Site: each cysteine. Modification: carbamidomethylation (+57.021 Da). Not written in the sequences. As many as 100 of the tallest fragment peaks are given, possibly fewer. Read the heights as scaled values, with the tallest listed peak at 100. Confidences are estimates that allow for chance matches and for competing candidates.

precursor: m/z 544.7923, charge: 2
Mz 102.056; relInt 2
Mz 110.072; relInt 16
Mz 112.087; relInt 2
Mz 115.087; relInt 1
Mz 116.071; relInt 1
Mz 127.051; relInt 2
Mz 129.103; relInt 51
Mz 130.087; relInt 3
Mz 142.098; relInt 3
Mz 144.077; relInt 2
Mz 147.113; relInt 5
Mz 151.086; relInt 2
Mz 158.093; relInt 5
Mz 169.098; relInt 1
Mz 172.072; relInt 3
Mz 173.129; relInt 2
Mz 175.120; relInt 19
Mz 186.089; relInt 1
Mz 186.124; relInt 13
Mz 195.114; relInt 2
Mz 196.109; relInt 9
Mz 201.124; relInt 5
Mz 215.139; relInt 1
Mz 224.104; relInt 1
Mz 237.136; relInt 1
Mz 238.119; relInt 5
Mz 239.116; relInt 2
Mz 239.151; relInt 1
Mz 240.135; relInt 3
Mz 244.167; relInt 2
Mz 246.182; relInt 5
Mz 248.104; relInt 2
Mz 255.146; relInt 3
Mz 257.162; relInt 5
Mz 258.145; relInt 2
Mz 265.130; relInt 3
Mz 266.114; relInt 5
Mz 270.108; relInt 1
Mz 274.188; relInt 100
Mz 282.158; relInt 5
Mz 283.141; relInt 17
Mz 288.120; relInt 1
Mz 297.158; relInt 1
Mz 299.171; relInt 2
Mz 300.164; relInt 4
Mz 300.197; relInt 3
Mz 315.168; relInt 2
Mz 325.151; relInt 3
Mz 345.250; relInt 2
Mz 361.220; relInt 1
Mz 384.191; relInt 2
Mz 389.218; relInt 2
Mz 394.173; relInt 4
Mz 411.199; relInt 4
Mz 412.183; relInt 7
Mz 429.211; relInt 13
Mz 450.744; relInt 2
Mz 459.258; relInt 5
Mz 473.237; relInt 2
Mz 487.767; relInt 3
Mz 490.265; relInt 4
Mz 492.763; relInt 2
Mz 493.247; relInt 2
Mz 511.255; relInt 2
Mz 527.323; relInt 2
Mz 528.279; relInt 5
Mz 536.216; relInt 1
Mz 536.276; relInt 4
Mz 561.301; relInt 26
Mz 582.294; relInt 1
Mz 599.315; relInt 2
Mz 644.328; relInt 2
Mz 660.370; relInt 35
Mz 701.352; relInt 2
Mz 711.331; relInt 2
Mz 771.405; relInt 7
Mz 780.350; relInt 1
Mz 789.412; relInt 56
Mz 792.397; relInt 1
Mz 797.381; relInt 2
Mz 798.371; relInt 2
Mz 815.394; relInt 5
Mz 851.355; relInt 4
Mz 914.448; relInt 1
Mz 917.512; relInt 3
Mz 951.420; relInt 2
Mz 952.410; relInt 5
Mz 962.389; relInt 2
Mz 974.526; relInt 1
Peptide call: NGKEVATDVR - almost certain
Molecular formula: C44H77N15O17 | Monoisotopic mass: 1087.5622 Da | Intensity explained: 68% | Bonds covered: 9 of 9 | Source protein: Cold shock domain-containing protein E1 (CSDE1, O75534) | Protein positions: 237-246 | Organism: Homo sapiens | Neutral mass: 1087.570 Da | Residues the ladder does not order: none
Peak identities: 175.120 (y(1)), 274.188 (y(2)), 389.218 (y(3)), 490.265 (y(4)), 561.301 (y(5)), 660.370 (y(6)), 789.412 (y(7)), 917.512 (y(8)), 459.258 (y(8)++), 974.526 (y(9)), 487.767 (y(9)++), 172.072 (b(2)), 300.164 (b(3)), 429.211 (b(4)), 528.279 (b(5)), 599.315 (b(6)), 815.394 (b(8)), 158.093 (y(1)-NH3), 257.162 (y(2)-NH3), 473.237 (y(4)-NH3), 771.405 (y(7)-H2O), 450.744 (y(8)-NH3++), 282.158 (b(3)-H2O), 283.141 (b(3)-NH3), 411.199 (b(4)-H2O), 412.183 (b(4)-NH3), 511.255 (b(5)-NH3), 582.294 (b(6)-NH3), 797.381 (b(8)-H2O), 798.371 (b(8)-NH3), 144.077 (a(2)), 536.276 (p-NH3++), 186.124 (int GK), 240.135 (int KE-H2O), 258.145 (int KE), 270.108 (int ATD-H2O), 288.120 (int ATD), 297.158 (int GKE-H2O), 315.168 (int GKE), 102.056 (imm. E), 112.087 (imm. R-NH3)

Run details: Taxonomy: Homo sapiens. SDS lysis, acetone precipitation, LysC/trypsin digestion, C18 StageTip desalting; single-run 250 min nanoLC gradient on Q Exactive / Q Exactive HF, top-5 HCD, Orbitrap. Recorded for this sample: material: cell line; strain: IOSE397. The peptides come from proteins digested with trypsin. Peptides were fragmented with HCD.